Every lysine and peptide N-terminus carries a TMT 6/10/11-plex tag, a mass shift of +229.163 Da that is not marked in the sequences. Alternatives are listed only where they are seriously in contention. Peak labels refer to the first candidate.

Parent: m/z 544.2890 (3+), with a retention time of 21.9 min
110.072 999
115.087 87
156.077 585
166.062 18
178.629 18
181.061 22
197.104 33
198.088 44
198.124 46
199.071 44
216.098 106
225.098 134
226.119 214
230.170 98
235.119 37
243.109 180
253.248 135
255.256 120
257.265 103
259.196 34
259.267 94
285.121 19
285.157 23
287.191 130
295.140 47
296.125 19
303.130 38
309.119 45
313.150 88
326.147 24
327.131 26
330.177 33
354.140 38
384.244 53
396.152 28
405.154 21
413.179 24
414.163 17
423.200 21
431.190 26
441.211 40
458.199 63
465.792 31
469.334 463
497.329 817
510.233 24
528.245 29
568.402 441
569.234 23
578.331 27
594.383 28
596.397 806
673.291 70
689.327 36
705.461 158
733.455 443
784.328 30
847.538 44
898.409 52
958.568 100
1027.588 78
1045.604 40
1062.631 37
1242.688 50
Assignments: y1 +H = 156.077; y2 +S = 243.109; y4 +SQ = 458.199; y6 +SQ = 673.291; y8 +PQ = 898.409; b1 +G = 287.191; b2 +P = 384.244; b3 +L = 497.329; b4 +V = 596.397; b5 +H = 733.455; b7 +PQ = 958.568; b8 +S = 1045.604; y2-H2O = 225.098; y3-NH3 = 354.140; y5-NH3 = 569.234; y5-NH3++ = 285.121; y7-NH3 = 784.328; b8-H2O = 1027.588; b9-H2O++ = 578.331; b10-H2O = 1242.688; a1 = 259.196; a3 = 469.334; a4 = 568.402; a5 = 705.461; internal-QS-H2O = 198.088; internal-PQ-CO = 198.124; internal-QS = 216.098; internal-PQ = 226.119; internal-HP = 235.119; internal-PQS-H2O = 295.140; internal-SQS = 303.130; internal-PQS = 313.150; internal-QSQS = 431.190; internal-PQSQ = 441.211; internal-PQSQS = 528.245; imm H = 110.072; tag ion = 230.170
Candidate sequences:
#1 GPLVHPQSQSQSH: high
Calculated mass: 1629.8426 Da | Error: +1.6 ppm | Explained intensity: 85% | Backbone bonds with an ion: 10 of 12 | From protein: Legumin K (LEGK, P05693) | Protein positions: 338-350 | Protein's organism: Pisum sativum | Measured neutral mass: 1629.845 Da | Residues whose order the peaks leave open: P6-Q7, S10-Q11

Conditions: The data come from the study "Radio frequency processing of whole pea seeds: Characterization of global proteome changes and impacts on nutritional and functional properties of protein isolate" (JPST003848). Organism(s): Lathyrus oleraceus subsp. oleraceus. The sample: material: seed protein isolate. Enzyme: trypsin. Mass spectrometer used: Q Exactive.